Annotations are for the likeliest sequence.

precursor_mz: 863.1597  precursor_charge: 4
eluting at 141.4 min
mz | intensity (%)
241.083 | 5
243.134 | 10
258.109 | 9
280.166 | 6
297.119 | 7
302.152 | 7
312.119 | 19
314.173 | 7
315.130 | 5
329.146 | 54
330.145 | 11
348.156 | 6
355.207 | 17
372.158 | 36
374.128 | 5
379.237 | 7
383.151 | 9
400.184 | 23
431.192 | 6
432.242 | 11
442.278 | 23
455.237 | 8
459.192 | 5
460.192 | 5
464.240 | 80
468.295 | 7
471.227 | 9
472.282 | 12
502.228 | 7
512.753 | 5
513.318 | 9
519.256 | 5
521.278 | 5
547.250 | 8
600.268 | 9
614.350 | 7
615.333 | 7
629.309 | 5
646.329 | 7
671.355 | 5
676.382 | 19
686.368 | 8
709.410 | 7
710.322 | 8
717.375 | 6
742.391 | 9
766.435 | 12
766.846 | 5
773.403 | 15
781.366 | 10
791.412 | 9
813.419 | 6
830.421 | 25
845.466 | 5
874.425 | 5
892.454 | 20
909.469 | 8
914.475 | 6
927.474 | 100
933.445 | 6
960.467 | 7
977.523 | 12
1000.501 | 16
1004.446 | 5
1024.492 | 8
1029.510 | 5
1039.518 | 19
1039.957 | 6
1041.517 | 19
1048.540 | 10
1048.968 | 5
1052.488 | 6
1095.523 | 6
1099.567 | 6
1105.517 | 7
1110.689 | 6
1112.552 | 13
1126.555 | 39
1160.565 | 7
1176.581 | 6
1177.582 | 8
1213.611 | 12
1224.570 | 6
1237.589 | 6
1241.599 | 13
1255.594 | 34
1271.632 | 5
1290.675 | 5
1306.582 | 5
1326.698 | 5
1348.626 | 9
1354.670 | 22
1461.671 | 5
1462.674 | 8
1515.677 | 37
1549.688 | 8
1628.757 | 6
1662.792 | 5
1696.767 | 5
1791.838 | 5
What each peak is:
355.21 y3
468.30 y4
615.33 y5
686.37 y6
773.40 y7
830.42 y8
927.47 y9
464.24 y9^2+
1041.52 y10
1112.55 y11
1241.60 y12
1354.67 y13
1048.54 y20^2+
329.15 b3
400.18 b4
547.25 b5
909.47 y9-18
432.24 y9-64^2+
455.24 y9-18^2+
977.52 y10-64
1024.49 y10-17
512.75 y10-17^2+
1095.52 y11-17
1224.57 y12-17
1290.68 y13-64
312.12 b3-17
1004.45 b19-17^2+
1039.96 b20-17^2+
519.26 a5
243.13 internal IE
258.11 internal QE
297.12 internal EAN-18
314.17 internal AIE
315.13 internal EAN
330.15 internal EAF-18
348.16 internal EAF
374.13 internal SNGD
Call: AQEAFSNGDFDTALTHFTAAIEANPGSAM(+15.99)LHAK
ID confidence: fairly high, 90%
Could also be: none close
Modified residues: oxidation on M29
Formula: C150H225N41O51S
Explained intensity: 49%
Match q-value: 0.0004
Organism: Caenorhabditis elegans
Observed mass: 3448.610 Da
Order not shown by the fragments: A1-E3, S6-A13, L14-A20, H31-K33

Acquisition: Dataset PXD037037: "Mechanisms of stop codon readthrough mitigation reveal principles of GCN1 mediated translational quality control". The study covers Caenorhabditis elegans and Homo sapiens. Protease for the digest: trypsin. Spectra were acquired by HCD fragmentation; the instrument was Q Exactive HF.